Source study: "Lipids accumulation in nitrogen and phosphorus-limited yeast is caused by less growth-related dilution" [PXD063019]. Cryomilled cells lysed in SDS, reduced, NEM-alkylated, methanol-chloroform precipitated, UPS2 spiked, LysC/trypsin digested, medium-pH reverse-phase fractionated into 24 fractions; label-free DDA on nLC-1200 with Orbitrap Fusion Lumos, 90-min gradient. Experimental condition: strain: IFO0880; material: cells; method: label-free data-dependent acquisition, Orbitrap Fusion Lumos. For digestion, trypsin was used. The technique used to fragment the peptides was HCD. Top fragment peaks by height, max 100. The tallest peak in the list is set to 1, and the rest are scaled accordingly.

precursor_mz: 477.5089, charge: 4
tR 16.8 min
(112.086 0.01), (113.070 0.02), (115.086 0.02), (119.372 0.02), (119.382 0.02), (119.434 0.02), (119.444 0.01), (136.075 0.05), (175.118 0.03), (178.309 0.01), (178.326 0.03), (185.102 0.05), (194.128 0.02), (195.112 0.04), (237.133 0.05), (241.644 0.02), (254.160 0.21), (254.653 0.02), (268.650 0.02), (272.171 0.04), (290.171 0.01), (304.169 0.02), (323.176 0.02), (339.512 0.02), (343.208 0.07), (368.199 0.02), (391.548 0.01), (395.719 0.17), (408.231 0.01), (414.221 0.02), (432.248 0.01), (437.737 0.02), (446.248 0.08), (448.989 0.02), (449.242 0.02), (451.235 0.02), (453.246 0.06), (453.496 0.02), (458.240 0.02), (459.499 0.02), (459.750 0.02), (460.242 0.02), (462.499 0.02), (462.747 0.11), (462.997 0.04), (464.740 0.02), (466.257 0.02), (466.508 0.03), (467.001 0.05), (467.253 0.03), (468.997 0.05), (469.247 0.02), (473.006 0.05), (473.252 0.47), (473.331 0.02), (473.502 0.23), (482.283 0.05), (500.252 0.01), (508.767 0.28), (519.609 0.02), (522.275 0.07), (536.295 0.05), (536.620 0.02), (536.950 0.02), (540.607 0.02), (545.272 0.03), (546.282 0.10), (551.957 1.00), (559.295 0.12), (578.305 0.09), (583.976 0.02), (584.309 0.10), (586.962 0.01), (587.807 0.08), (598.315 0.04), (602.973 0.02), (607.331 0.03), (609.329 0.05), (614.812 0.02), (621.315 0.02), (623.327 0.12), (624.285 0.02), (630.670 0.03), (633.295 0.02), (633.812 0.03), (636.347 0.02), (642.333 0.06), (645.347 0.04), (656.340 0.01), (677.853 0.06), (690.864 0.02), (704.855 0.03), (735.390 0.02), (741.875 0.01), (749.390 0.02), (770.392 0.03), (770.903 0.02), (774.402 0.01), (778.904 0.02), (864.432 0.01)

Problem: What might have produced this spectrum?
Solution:
  PRPGQAQRPEGAYRAPR: secure, 99%

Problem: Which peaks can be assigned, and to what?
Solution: Imm-R-NH3 (112.086) | Imm-Y (136.075) | y1+ (175.118) | b2-NH3+ (237.133) | y4-NH3++ (241.644) | b2+ (254.160) | b5++ (268.650) | y2+ (272.171) | b6++ (304.169) | y5-NH3++ (323.176) | y9+++ (339.512) | y3+ (343.208) | b7++ (368.199) | y10+++ (391.548) | y7++ (395.719) | b4+ (408.231) | y15++++ (414.221) | b8-NH3++ (437.737) | b8++ (446.248) | y8-H2O++ (451.235) | y16++++ (453.246) | y16++++ M+1 (453.496) | y8++ (460.242) | prec-H2O++++ (473.006) | prec-NH3++++ (473.252) | prec-NH3++++ M+1 (473.502) | y4-NH3+ (482.283) | y9-NH3++ (500.252) | y9++ (508.767) | y14+++ (519.609) | b14+++ (522.275) | b5+ (536.295) | y15+++ (551.957) | b10++ (559.295) | b16+++ (578.305) | b11++ (587.807) | b6+ (607.331) | b12-NH3++ (614.812) | b12++ (623.327) | y11-NH3++ (642.333) | y5-NH3+ (645.347) | y12-NH3++ (677.853) | b13++ (704.855) | b7+ (735.390) | y13-NH3++ (741.875) | y14-NH3++ (770.392) | b14-NH3++ (774.402) | y14++ (778.904)